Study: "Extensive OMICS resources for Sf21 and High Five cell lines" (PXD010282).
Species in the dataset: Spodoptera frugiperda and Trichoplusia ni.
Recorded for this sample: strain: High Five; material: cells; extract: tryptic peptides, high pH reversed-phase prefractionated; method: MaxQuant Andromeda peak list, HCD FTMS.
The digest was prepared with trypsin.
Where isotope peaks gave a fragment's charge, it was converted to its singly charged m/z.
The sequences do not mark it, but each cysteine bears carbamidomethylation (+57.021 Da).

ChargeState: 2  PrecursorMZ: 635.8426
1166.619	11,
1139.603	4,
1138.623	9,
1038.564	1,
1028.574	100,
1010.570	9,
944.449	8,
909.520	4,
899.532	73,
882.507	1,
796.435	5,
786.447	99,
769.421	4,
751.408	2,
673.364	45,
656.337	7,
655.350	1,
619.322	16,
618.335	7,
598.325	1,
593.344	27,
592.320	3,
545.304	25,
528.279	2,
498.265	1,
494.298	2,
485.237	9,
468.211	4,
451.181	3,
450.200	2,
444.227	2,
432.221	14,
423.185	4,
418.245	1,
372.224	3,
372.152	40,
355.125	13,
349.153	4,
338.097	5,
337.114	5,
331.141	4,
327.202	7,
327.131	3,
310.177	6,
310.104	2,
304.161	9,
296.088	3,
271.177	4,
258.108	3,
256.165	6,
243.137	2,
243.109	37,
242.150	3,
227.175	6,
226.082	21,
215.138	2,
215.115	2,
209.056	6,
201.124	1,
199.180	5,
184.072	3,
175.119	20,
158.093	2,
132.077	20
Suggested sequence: NQEILQLQER
Match confidence: confident
Chemical formula: C53H91N17O19
Error: +2.3 ppm
Intensity explained: 76%
Backbone bonds with an ion: 8 of 9
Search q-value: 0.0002
Observed mass: 1269.671 Da
Stretches of unproven order: N1-Q2
Explained peaks: {"175.12": "y1 +R", "304.16": "y2 +E", "432.22": "y3 +Q", "545.30": "y4 +L", "673.36": "y5 +Q", "786.45": "y6 +L", "899.53": "y7 +I", "1028.57": "y8 +E", "243.11": "b2 +NQ", "372.15": "b3 +E", "485.24": "b4 +I", "598.33": "b5 +L", "158.09": "y1-NH3", "528.28": "y4-NH3", "655.35": "y5-H2O", "656.34": "y5-NH3", "769.42": "y6-NH3", "882.51": "y7-NH3", "1010.57": "y8-H2O", "1138.62": "y9-H2O", "1139.60": "y9-NH3", "226.08": "b2-NH3", "355.13": "b3-NH3", "468.21": "b4-NH3", "215.12": "a2", "199.18": "internal IL-CO", "215.14": "internal EI-CO", "227.18": "internal IL", "242.15": "internal LQ", "243.14": "internal EI", "258.11": "internal QE"}